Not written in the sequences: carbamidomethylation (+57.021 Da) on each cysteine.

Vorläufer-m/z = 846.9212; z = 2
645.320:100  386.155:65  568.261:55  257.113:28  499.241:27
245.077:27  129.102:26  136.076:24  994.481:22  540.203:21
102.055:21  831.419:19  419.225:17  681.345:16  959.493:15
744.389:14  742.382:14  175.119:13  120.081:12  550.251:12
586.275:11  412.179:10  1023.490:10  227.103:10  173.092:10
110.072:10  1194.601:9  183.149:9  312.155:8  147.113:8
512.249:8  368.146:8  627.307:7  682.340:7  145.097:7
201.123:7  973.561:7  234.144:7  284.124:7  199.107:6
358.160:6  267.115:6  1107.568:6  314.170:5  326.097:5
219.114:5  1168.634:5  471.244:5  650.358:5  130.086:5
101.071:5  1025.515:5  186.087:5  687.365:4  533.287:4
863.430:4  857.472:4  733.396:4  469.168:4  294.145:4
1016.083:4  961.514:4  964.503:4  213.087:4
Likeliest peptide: (fo)-IDELSLYSVPEGQSK
Est. probability: 85%
Could also be: none of these (confidence 15%)
Mods: formylation on the N-terminus
Theoretical neutral mass: 1691.8254 Da
Explained intensity: 70%
Backbone bonds with an ion: 11 of 14
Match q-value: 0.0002
Source protein: MICOS complex subunit Mic26 (Apoo, Q9DCZ4)
Precursor neutral mass: 1691.828 Da
Peaks accounted for:
y6: 645.320
b3: 386.155
b5-H2O: 568.261
b2: 257.113
b4: 499.241
int(DE): 245.077
y1-H2O: 129.102
imm(Y): 136.076
y9: 994.481
imm(E): 102.055
y8: 831.419
y4: 419.225
b6-H2O: 681.345
y7: 744.389
b5: 586.275
int(PEGQ): 412.179
int(PE): 227.103
y11: 1194.601
y1: 147.113
b3-H2O: 368.146
y6-H2O: 627.307
int(LS): 201.123
y2: 234.144
int(PEG): 284.124
int(PE-CO): 199.107
a3: 358.160
y10: 1107.568
a4: 471.244
y1-NH3: 130.086
imm(Q): 101.071
int(GQ): 186.087

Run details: The biological material was derived from Mus musculus. The sample: genotype: wild type; material: skeletal muscle; extract: integral membrane fraction (carbonate-extracted); time: adult. Protein cleavage by trypsin.